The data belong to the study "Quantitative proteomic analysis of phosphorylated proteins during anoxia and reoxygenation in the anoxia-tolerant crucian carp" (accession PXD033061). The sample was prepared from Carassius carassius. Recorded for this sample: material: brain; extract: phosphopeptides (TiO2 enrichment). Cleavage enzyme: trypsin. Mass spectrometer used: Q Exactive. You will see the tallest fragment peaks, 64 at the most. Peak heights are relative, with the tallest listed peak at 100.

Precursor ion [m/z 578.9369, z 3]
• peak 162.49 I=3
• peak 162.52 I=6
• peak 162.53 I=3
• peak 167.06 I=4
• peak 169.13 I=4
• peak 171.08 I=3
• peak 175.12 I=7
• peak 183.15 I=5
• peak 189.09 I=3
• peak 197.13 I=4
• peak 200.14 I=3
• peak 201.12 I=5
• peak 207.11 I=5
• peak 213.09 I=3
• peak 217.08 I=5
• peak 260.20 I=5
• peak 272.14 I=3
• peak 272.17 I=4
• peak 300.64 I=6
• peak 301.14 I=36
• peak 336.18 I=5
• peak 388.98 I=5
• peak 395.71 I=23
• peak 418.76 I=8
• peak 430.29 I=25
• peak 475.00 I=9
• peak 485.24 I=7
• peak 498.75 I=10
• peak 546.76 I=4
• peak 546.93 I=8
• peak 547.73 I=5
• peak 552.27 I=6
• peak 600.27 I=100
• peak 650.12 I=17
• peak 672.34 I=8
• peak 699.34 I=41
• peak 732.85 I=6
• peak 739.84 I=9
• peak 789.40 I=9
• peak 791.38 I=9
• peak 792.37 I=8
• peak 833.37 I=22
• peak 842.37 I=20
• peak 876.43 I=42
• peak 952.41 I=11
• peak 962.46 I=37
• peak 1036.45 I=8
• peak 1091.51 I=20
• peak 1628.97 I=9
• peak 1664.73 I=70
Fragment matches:
- 260.20: y2
- 272.14: b2
- 300.64: b5++
- 485.24: b4
- 600.27: b5
- 699.34: b6
- 789.40: y7
- 876.43: y8
- 1036.45: y9
Plausible peptides:
  DRVNDVC(cam)SN(deam)GDELIK - strong, 90%
Monoisotopic mass: 1733.7890 Da; Precursor mass error: -0.1 ppm; Bonds covered: 7 of 14; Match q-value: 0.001; Order taken from the database: D1-R2, V3-N4, N9-L13, I14-K15